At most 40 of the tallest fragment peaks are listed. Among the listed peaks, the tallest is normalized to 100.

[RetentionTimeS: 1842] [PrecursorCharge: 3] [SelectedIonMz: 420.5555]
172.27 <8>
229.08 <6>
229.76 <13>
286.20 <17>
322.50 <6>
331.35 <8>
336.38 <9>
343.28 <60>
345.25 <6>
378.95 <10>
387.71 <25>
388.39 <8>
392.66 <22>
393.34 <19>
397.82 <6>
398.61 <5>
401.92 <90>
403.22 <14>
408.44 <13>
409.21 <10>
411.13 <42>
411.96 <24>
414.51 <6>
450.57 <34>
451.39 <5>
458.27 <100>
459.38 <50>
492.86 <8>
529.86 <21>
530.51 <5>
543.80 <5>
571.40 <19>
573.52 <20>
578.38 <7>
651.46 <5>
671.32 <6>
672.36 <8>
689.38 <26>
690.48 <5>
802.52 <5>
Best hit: NSRPSFIDPAR
Posterior probability: 0.99
Elemental formula: C54H86N18O17
From protein: Protocadherin Fat 4 (CGI_10011029, K1QB61)
Position in protein: 5482-5492
Organism: Magallana gigas
Peak annotations:
- y4+, 458.27
- b7++, 401.92
- y3+, 343.28
- b6+, 689.38
- b7-H2O++, 392.66
- y9++, 529.86
- y10++, 573.52
- y5+, 571.40
- y5++, 286.20
- y7++, 403.22
- y4++, 229.76
- b6-H2O++, 336.38
- y3++, 172.27
- b6-NH3+, 672.36
- b6-H2O+, 671.32
- b6++, 345.25
- y2-NH3+, 229.08
- b6+ 13C, 690.48
- b7+, 802.52

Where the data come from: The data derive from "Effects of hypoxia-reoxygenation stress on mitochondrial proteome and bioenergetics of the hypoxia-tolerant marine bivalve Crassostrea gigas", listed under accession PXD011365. This one is from Magallana gigas. Sample details: material: gill mitochondria. Peptides were generated by digestion with trypsin. Fragmentation: CID. MS2 resolution: low (0.5 m/z tolerance).